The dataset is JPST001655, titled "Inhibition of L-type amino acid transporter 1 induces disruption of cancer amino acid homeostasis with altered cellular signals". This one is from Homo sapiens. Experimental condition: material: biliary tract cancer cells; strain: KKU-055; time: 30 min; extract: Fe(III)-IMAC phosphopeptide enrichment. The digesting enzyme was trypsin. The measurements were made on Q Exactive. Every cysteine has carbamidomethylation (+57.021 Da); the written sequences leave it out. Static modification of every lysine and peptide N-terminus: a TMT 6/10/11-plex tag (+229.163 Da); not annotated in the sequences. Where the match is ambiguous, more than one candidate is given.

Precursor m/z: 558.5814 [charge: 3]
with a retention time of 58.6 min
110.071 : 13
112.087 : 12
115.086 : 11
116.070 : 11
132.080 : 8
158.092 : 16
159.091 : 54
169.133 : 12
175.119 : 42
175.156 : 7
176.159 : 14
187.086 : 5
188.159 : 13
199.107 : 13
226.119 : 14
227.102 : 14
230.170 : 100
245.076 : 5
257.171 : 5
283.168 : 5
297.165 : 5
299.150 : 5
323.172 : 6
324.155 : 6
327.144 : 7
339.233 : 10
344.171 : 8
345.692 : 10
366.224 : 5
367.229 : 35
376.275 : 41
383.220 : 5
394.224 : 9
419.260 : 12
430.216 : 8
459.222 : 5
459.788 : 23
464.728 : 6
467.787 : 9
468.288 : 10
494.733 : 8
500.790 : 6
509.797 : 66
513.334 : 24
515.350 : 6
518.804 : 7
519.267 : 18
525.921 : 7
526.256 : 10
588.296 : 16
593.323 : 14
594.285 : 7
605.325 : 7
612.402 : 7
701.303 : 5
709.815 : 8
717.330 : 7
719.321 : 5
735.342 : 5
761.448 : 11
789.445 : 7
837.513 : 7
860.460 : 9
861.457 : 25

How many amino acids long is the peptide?
Residue count: 11.

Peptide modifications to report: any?
Yes, modified as follows: phosphorylation on S6.

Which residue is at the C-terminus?
Arginine, written R.

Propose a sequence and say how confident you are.
WGDRDS(ph)EGTWR
Chance of being right: 0.99

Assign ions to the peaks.
ion	m/z
tag ion	230.17
immonium W	159.09
y1	175.12
y4	519.27
b3	588.30
y1-NH3	158.09
immonium R-NH3	112.09
parent-H3PO4 3+ 13C	526.26
b5 2+	430.22
y8-H3PO4 2+	494.73
y2-NH3	344.17
parent-H3PO4 3+	525.92
y6-H3PO4	717.33
b6-H3PO4 2+	464.73